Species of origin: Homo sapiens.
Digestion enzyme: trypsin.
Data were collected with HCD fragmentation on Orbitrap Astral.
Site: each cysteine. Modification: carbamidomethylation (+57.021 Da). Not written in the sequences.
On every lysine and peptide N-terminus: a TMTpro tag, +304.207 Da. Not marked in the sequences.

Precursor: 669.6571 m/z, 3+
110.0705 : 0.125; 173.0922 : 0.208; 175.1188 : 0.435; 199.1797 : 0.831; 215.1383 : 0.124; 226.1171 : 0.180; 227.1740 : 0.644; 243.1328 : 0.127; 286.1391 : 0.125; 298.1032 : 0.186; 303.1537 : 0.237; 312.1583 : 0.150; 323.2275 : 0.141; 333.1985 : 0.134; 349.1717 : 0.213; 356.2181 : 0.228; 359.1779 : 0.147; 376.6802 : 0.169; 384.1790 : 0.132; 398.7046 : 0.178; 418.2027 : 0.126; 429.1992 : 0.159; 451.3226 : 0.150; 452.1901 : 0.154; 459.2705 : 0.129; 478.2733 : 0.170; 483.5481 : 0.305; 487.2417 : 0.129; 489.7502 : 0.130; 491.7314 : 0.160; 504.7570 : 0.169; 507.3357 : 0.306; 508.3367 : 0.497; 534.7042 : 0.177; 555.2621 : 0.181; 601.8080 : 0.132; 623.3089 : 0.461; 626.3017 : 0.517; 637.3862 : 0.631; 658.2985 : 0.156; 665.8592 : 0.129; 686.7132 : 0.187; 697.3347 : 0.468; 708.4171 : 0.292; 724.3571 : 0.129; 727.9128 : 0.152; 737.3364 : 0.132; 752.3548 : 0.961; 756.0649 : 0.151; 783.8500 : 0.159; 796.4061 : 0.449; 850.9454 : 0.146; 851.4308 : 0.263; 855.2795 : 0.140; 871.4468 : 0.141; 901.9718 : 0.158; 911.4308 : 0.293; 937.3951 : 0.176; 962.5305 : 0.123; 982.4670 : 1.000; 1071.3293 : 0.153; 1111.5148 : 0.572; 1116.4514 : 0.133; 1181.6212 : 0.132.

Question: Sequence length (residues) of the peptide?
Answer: 12 residues in total.

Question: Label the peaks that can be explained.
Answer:
752.3548,b4
637.3862,y3
508.3367,y2
623.3089,b3
708.4171,y4
851.4308,b5
451.3226,y1
489.7502,y6-H2O²⁺
724.3571,a4

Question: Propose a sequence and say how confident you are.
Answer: CSAEVCQCAEGK
Assignment confidence: 0.99

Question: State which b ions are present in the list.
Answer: b3, b4 and b5.

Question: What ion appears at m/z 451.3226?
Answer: At m/z 451.3226 the ion is y1, which denotes the last residue (K), charge 1+.